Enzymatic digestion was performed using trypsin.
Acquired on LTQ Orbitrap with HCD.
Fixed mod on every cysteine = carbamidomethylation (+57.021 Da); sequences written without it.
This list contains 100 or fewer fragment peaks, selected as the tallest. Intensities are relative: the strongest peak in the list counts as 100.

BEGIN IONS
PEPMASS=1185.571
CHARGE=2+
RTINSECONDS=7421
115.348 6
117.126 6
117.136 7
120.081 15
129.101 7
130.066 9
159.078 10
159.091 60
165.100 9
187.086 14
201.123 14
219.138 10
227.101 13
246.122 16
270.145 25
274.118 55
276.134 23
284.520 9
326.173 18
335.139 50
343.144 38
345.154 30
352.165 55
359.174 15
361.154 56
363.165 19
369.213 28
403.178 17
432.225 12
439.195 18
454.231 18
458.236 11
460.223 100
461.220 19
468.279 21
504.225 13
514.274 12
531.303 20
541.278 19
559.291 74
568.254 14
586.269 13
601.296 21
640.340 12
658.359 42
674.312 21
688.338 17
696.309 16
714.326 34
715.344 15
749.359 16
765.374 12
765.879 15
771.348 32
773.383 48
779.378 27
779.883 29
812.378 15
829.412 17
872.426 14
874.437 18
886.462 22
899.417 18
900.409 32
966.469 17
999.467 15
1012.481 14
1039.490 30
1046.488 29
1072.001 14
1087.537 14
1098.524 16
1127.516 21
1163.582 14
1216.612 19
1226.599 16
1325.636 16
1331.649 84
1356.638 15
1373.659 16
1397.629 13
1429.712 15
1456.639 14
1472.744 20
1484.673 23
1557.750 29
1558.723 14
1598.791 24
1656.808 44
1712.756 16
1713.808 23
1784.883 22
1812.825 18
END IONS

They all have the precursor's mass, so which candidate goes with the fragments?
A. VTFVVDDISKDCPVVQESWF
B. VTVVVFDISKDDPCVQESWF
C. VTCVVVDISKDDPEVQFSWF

VTCVVVDISKDDPEVQFSWF, candidate C.

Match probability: 99%
Fragment annotation:
m/z 120.081: imm. F
m/z 159.091: imm. W
m/z 201.123: b2
m/z 227.101: int(PE)
m/z 246.122: int(SW-CO)
m/z 274.118: int(SW)
m/z 276.134: int(QF)
m/z 326.173: int(PEV)
m/z 343.144: b3-H2O
m/z 345.154: int(QFS-H2O)
m/z 352.165: y2
m/z 359.174: int(CVV)
m/z 361.154: b3
m/z 363.165: int(QFS)
m/z 432.225: a4
m/z 439.195: y3
m/z 454.231: int(PEVQ)
m/z 460.223: b4
m/z 541.278: b5-H2O
m/z 559.291: b5
m/z 568.254: y4-H2O
m/z 586.269: y4
m/z 601.296: int(PEVQF)
m/z 640.340: b6-H2O
m/z 658.359: b6
m/z 696.309: y5-H2O
m/z 714.326: y5
m/z 773.383: b7
m/z 779.378: b14++
m/z 779.883: b14++ iso1
m/z 886.462: b8
m/z 966.469: b17++
m/z 1039.490: y8
m/z 1127.516: y19-NH3++
m/z 1216.612: b11
m/z 1331.649: b12
m/z 1397.629: y11
m/z 1484.673: y12
m/z 1557.750: b14
m/z 1656.808: b15
m/z 1712.756: y14
m/z 1784.883: b16